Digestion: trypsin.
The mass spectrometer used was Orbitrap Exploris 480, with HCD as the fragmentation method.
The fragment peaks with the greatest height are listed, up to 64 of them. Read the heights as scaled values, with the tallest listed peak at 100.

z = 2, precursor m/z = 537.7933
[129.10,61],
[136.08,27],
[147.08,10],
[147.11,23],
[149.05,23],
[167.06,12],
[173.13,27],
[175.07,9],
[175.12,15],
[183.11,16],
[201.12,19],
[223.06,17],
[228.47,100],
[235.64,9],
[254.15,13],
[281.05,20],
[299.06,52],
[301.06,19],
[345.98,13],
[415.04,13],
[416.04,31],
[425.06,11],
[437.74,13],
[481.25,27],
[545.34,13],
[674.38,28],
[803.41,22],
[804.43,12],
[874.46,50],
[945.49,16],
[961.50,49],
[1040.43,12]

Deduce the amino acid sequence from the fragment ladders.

Since the precursor at m/z 537.7933 has charge 2+, its neutral mass is 1073.572 Da.

y ions: C-terminus first, starting mass water plus a proton (19.018):
y1 147.11: +128.09 = K
y 545.34: +398.23 = a gap, not read here
y 674.38: +129.04 = E
y 803.41: +129.03 = E
y 874.46: +71.05 = A
y 961.50: +87.04 = S
Last y -> MH+ (whole peptide): 113.08 = L/I

Sequence with mass gaps: LSAEE[398.23]K. Mass does not tell L from I, so L stands for either.

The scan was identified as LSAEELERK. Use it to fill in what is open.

LER weighs 398.228, for the gap of 398.23.
The peptide's calculated mass is 1073.572 Da.

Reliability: confident, 99%
Annotated peaks:
  129.10 y_1-H2O
  874.46 y_7
  961.50 y_8
  674.38 y_5
  173.13 a_2
  481.25 y_8^2
  147.11 y_1
  803.41 y_6
  201.12 b_2
  183.11 b_2-H2O
  545.34 y_4
  254.15 b_3-H2O
  437.74 y_7^2